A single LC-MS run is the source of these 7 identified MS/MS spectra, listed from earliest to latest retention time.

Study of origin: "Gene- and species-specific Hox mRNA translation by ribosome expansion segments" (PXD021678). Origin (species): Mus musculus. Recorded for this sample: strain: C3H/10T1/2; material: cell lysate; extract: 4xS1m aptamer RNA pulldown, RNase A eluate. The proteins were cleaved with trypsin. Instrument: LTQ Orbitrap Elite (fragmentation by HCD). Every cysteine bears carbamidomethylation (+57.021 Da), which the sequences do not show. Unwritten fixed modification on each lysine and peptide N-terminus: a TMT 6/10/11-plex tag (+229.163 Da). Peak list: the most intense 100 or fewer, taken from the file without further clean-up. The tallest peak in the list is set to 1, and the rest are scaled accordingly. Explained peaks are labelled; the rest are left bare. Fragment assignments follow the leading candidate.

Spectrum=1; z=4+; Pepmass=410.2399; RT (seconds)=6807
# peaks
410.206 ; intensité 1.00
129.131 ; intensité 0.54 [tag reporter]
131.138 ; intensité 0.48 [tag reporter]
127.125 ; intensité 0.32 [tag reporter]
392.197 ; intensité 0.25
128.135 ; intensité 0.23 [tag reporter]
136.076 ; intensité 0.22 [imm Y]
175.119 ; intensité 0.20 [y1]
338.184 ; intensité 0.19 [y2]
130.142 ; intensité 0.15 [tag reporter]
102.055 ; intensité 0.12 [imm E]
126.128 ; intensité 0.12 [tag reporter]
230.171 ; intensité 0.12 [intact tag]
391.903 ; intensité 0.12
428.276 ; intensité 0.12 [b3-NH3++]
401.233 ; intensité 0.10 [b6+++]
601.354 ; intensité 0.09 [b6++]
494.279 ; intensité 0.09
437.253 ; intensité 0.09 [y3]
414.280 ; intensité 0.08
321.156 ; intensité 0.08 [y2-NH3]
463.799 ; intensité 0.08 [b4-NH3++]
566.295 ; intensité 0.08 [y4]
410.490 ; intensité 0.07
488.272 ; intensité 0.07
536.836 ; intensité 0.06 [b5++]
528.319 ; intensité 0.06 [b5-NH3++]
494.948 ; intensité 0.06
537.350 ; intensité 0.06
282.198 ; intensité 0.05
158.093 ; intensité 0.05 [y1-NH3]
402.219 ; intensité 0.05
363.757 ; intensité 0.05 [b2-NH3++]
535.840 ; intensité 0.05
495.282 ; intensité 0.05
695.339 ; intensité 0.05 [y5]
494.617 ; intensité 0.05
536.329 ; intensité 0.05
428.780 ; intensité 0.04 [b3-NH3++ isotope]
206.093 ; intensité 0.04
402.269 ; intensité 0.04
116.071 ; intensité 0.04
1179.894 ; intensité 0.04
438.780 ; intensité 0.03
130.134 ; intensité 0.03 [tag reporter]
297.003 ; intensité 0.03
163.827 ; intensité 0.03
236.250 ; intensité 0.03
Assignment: KREAEEVYR (99%)
Intensity explained: 61%; Backbone bonds with an ion: 5 of 8; Organism: Mus musculus

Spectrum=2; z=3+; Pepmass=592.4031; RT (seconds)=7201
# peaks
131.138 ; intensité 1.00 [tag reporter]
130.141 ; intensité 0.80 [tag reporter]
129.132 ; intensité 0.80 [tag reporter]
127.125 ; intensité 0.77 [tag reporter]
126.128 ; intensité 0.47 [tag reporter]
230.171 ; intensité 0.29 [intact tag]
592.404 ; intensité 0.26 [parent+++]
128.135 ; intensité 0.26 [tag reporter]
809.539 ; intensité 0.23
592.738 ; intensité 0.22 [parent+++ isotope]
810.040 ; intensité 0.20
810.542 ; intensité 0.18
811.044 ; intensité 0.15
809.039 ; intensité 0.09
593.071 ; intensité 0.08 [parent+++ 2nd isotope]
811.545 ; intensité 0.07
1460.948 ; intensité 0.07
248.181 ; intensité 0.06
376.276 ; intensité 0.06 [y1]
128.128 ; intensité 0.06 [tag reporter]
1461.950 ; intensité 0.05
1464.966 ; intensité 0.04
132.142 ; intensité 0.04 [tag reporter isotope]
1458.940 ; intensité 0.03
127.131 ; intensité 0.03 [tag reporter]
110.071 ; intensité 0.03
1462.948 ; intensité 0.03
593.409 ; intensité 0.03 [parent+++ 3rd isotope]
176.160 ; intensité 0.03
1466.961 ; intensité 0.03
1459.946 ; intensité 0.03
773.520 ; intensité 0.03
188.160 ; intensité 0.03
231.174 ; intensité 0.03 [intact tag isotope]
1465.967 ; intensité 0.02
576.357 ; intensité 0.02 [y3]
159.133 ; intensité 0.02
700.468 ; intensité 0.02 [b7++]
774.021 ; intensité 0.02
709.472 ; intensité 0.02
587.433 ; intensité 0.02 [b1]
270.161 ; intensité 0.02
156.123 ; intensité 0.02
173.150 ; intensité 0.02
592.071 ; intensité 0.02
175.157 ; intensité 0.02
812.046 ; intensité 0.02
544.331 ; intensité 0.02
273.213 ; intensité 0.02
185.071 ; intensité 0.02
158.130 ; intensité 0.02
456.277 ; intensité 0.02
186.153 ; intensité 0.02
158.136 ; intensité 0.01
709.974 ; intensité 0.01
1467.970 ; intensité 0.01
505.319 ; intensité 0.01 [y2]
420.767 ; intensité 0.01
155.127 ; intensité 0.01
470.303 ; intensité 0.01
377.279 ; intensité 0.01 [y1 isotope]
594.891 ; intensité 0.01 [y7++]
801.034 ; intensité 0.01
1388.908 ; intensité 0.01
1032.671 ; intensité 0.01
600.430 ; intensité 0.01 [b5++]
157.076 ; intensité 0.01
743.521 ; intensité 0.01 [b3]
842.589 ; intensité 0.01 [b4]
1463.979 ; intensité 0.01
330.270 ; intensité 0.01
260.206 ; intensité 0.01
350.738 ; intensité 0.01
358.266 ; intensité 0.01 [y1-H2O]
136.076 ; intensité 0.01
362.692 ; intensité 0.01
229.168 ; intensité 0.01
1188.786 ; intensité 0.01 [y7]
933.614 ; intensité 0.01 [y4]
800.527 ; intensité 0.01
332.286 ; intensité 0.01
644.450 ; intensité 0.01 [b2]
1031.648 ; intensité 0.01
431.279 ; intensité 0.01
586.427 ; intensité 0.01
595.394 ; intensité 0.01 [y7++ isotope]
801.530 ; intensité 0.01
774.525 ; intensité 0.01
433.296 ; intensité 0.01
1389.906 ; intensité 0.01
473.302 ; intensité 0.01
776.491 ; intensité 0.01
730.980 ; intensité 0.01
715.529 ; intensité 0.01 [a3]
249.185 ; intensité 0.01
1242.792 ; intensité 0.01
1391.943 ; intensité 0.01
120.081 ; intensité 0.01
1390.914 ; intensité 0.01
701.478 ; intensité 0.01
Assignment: KGVVKAEK (90%)
Intensity explained: 73%; Backbone bonds with an ion: 7 of 7

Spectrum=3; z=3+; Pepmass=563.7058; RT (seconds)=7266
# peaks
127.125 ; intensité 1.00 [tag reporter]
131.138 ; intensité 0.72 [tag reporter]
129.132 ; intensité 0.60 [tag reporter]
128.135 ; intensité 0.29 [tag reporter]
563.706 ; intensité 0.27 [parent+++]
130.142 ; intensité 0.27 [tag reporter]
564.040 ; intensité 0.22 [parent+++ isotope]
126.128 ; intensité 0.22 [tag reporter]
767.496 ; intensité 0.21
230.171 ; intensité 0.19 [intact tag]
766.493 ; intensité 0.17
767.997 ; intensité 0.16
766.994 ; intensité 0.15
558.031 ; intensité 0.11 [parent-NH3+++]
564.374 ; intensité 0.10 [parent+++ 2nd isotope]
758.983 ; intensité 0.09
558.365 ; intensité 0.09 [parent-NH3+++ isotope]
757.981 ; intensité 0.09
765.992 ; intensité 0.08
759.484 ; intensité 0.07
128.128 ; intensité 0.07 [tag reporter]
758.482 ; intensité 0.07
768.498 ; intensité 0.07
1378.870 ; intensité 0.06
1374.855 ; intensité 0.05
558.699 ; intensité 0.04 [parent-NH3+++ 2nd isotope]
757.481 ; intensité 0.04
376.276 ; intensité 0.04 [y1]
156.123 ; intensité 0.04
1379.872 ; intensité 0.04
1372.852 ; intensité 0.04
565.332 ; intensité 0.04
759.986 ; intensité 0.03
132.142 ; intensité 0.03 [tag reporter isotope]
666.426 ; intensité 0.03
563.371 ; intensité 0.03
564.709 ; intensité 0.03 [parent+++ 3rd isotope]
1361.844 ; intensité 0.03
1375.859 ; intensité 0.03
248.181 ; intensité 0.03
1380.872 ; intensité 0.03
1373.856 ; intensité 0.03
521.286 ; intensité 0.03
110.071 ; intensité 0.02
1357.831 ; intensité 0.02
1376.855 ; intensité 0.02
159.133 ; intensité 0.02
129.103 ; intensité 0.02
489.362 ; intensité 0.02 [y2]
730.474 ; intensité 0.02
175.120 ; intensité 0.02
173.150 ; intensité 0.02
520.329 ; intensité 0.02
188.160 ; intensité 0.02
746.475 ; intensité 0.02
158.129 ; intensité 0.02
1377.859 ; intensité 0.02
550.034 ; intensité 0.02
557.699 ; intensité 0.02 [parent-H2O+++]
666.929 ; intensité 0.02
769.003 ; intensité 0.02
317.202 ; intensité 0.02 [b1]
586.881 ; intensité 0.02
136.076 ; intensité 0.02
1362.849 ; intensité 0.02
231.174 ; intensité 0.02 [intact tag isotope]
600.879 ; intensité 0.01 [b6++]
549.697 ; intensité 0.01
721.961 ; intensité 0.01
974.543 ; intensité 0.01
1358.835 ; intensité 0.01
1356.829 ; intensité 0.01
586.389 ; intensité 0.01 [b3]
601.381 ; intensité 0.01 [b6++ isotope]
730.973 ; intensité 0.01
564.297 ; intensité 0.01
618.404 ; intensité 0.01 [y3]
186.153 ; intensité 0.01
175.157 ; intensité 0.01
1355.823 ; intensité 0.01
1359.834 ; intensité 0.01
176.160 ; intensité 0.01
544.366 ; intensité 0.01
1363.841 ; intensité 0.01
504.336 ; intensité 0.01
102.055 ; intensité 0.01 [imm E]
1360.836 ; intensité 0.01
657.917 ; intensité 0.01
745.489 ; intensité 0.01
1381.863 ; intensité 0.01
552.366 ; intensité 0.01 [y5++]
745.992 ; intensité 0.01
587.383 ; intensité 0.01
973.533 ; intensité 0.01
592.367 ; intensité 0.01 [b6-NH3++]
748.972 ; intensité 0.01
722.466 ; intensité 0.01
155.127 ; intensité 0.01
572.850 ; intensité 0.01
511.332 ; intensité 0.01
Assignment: SLRKQELK (90%)
Intensity explained: 65%; Backbone bonds with an ion: 5 of 7; Organism: Mus musculus

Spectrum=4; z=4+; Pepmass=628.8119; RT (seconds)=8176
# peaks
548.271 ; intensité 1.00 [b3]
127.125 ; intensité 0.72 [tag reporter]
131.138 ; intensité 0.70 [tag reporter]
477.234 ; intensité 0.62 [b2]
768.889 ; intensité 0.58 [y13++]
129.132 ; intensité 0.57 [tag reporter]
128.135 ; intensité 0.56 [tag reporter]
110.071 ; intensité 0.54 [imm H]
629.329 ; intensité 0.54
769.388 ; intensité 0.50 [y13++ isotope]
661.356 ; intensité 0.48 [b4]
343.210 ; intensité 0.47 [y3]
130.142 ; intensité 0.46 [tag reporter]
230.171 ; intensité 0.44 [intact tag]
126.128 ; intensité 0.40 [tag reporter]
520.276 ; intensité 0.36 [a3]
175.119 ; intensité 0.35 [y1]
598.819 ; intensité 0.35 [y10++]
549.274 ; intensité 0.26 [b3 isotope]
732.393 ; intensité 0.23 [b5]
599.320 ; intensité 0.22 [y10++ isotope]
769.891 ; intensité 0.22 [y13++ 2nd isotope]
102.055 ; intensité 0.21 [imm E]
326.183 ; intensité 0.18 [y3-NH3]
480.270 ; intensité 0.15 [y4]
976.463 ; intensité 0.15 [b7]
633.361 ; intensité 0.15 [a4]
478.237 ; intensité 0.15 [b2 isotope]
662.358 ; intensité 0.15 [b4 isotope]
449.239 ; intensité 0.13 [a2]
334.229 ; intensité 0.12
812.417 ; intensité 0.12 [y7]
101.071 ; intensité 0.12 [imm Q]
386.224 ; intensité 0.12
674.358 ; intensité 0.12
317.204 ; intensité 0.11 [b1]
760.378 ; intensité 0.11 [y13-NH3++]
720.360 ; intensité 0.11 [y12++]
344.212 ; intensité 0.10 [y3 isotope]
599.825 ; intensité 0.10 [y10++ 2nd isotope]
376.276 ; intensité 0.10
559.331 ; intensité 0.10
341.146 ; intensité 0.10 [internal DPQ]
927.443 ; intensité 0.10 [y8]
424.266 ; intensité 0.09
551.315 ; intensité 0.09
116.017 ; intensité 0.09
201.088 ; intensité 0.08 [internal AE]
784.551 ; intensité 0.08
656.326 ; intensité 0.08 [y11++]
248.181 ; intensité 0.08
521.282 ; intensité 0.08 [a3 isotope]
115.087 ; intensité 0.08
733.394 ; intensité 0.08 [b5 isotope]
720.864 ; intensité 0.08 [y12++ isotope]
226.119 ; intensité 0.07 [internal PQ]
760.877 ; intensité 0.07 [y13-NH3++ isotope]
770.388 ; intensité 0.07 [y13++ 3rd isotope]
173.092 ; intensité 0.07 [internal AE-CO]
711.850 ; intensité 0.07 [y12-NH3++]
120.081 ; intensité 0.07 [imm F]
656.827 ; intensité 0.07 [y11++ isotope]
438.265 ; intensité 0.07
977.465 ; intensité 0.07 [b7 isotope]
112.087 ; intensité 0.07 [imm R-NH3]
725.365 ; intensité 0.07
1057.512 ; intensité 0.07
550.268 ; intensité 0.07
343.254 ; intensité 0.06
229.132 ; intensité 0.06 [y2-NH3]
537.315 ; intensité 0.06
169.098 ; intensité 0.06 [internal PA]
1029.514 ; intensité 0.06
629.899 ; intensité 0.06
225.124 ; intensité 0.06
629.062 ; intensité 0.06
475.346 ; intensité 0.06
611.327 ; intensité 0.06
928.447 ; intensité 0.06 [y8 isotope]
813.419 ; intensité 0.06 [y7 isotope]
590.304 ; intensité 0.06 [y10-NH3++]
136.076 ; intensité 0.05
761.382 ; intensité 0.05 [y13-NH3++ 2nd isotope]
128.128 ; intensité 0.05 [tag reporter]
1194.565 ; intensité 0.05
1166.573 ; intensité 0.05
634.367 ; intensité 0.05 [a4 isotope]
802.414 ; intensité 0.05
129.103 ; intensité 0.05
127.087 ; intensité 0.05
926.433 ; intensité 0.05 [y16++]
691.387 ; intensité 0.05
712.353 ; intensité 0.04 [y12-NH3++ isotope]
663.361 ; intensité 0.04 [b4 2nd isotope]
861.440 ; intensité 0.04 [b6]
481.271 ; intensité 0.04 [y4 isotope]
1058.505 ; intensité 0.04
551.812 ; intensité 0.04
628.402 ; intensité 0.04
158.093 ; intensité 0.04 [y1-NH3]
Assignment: SCALAEDPQDLRDGFQHPAR (99%)
Intensity explained: 83%; Backbone bonds with an ion: 15 of 19; Organism: Mus musculus

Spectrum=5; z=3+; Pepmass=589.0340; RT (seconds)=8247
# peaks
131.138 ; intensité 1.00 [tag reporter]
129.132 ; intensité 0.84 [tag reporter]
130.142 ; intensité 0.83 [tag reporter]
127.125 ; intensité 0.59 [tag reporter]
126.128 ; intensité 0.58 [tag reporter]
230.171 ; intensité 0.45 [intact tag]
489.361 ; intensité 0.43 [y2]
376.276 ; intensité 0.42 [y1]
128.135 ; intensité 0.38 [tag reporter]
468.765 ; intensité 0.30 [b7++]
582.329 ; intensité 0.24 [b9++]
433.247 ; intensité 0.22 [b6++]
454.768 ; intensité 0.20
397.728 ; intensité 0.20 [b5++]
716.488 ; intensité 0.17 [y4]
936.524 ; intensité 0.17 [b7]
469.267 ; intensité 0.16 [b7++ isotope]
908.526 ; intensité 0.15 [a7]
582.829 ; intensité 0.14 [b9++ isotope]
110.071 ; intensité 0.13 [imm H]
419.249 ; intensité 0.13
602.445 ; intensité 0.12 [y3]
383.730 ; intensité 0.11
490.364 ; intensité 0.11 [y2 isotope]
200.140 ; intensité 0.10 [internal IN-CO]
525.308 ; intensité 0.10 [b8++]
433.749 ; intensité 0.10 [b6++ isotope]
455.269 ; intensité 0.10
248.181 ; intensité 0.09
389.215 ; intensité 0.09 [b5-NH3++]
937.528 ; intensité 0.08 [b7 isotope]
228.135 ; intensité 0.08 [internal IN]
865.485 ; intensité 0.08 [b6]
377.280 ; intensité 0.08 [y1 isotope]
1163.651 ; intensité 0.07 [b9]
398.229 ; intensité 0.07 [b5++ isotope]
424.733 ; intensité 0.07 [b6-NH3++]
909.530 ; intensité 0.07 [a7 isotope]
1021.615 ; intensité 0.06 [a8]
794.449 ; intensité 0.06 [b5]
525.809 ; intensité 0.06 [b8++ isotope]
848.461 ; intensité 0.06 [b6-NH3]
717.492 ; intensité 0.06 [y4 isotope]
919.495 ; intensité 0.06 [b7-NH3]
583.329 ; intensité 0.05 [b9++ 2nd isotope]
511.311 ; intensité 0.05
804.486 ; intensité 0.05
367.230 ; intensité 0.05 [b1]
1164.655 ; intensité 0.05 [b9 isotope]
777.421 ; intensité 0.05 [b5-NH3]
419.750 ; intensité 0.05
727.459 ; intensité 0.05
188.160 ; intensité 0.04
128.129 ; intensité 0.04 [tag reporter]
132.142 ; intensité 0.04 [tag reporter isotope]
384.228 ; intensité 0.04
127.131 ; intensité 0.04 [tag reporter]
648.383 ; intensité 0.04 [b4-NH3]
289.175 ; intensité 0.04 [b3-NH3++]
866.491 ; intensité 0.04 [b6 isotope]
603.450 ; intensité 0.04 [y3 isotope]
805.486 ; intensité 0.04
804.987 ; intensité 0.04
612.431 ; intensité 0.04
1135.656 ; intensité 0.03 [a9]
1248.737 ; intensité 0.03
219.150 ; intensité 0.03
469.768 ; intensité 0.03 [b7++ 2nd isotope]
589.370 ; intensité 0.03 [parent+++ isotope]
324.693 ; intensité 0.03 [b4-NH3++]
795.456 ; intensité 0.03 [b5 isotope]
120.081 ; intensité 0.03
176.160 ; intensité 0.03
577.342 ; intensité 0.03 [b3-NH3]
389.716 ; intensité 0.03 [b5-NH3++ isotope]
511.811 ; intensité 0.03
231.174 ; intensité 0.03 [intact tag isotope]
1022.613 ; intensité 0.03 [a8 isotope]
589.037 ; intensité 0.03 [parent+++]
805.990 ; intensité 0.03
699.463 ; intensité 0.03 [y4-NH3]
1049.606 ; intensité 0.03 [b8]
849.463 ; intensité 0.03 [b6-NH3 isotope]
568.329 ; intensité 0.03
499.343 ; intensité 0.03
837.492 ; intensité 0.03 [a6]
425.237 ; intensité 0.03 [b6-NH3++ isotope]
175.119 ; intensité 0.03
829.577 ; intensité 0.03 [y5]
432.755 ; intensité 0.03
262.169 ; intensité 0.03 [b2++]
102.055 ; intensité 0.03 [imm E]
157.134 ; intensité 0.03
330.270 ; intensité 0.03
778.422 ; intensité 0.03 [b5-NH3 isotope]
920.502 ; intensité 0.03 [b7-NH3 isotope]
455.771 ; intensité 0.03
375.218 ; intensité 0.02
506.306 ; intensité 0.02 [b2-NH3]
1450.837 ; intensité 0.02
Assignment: HRAAEAAINILK (99%)
Intensity explained: 87%; Backbone bonds with an ion: 9 of 11; Organism: Mus musculus

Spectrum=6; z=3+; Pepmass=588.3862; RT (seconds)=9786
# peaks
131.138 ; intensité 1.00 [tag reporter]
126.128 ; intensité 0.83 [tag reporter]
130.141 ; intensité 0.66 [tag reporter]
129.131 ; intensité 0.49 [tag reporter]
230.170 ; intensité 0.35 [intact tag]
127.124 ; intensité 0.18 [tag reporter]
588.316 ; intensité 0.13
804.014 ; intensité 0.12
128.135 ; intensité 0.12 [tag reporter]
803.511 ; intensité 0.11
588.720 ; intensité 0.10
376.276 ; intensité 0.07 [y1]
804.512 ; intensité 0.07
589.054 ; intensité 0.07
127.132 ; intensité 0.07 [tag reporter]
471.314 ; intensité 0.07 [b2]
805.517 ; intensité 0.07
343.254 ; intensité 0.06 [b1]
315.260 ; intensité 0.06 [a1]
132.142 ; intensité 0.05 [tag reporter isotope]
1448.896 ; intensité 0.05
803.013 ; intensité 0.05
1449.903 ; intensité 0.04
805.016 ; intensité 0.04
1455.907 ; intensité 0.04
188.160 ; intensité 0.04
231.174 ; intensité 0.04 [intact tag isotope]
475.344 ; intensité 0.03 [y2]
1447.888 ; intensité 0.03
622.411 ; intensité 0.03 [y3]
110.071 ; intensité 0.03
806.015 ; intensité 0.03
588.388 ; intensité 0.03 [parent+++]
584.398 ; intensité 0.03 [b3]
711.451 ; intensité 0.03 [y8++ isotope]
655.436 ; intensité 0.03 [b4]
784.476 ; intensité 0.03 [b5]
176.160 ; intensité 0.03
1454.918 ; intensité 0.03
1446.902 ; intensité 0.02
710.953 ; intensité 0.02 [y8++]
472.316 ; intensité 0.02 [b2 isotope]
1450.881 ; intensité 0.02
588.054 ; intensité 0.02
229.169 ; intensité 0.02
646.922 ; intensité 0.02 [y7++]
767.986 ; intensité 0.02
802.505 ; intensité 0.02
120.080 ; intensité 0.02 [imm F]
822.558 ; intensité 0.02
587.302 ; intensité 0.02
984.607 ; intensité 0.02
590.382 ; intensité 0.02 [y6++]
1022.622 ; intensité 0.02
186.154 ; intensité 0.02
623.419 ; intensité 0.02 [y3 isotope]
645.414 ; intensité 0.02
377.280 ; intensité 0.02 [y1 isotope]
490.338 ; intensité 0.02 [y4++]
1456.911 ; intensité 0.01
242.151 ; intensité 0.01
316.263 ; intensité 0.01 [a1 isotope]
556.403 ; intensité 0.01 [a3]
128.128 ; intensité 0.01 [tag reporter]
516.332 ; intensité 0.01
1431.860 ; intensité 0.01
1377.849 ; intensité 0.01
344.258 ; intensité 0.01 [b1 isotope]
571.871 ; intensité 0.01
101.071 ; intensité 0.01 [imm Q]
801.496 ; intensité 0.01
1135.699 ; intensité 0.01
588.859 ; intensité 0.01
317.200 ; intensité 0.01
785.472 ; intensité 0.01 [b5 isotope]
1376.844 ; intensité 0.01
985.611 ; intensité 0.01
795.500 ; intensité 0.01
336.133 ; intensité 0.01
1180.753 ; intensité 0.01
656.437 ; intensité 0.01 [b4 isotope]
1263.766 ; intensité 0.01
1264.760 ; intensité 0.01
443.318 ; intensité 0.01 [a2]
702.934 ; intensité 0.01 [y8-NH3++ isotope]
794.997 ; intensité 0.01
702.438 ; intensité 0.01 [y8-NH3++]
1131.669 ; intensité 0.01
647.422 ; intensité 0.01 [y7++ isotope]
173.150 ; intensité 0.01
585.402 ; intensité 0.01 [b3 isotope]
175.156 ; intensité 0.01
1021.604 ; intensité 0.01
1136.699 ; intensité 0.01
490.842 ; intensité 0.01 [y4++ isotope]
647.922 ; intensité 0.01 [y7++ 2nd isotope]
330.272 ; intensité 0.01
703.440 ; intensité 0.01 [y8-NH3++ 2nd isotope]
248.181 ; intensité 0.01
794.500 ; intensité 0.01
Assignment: IQLAEKFVK (99%)
Intensity explained: 74%; Backbone bonds with an ion: 8 of 8; Organism: Mus musculus

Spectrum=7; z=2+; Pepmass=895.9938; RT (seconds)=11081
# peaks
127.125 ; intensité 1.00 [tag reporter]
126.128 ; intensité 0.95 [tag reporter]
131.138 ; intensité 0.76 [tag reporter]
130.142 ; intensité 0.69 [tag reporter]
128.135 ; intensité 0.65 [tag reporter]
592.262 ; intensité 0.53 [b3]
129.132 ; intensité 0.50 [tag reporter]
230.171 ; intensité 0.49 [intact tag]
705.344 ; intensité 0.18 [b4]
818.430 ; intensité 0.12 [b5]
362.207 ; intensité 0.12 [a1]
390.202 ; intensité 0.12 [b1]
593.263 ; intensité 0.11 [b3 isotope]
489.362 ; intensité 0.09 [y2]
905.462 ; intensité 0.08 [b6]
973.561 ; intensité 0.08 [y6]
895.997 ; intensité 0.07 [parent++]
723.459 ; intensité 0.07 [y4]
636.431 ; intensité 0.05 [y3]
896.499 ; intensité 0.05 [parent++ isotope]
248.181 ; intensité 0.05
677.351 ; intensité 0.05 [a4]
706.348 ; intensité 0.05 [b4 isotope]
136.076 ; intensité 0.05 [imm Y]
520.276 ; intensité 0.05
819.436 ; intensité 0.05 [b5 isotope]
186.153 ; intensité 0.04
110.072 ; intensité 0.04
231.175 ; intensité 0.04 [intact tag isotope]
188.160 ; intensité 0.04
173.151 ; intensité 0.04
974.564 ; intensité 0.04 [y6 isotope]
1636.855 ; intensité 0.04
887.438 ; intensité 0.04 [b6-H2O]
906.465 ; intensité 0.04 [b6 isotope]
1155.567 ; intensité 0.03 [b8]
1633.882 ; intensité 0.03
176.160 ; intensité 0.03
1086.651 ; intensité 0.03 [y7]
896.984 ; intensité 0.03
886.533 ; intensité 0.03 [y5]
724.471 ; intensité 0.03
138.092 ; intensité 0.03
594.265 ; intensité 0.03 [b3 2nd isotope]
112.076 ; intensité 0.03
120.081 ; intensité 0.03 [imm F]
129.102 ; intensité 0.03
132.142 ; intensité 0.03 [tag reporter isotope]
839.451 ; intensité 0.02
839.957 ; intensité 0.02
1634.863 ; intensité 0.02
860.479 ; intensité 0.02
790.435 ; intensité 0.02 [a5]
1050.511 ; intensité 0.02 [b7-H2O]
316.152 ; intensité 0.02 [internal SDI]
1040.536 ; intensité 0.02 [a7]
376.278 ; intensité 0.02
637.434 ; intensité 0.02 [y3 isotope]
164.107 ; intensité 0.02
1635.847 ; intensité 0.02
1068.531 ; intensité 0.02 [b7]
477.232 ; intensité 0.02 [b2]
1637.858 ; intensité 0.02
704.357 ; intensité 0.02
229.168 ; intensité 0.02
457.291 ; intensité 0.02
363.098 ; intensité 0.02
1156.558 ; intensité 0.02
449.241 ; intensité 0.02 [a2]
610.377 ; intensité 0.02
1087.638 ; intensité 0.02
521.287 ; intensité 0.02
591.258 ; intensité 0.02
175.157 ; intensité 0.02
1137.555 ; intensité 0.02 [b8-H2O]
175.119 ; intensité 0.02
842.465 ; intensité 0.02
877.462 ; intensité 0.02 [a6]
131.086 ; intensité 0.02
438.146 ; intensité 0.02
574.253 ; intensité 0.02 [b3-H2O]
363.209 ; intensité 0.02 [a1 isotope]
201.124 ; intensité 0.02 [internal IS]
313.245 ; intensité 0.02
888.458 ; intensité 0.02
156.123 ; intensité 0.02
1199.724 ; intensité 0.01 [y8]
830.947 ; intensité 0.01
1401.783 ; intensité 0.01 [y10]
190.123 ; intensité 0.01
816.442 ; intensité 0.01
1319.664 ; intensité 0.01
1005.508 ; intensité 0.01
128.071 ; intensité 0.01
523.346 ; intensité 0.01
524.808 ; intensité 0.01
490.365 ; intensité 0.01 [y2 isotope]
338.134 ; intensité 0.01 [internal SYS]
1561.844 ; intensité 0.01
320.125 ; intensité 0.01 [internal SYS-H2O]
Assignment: CSDIISYSFKL (99%)
Intensity explained: 87%; Backbone bonds with an ion: 9 of 10; Organism: Mus musculus